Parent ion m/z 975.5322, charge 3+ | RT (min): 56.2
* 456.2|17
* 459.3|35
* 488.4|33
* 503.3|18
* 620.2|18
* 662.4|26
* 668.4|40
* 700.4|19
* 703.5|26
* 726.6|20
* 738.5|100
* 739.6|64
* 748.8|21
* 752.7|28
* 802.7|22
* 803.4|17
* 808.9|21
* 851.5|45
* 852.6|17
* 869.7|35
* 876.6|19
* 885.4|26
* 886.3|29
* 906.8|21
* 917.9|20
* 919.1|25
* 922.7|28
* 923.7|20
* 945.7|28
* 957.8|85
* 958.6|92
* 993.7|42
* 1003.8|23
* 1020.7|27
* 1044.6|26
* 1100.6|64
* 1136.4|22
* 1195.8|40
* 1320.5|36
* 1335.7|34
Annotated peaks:
- y4, 456.2
- y7, 738.5
- b14^2 or y15-17^2, 752.7
- b15^2, 808.9
- y8, 851.5
- y8 isotope, 852.6
- y25^3 or b26^3, 885.4
- b27^3, 917.9
- y9, 922.7
- y9 isotope, 923.7
- b18-18^2, 957.8
- y10, 993.7
- y12, 1195.8
Candidate: AAELYLEQAGKDDVIITTAAIPGKPSPR (probable, 90%)
Theoretical neutral mass: 2923.5655 Da
Precursor mass error: +3.2 ppm
Intensity explained: 37%
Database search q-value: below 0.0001
Taxon: Cutibacterium granulosum
Order not fixed by the main ion series: A1-I15, P22-K24, P25-P27

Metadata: The specimen is from Cutibacterium granulosum DSM 20700. Peptides were generated by digestion with trypsin. Run on Orbitrap Fusion Lumos, fragmented with CID. MS2 resolution: low (0.5 m/z tolerance).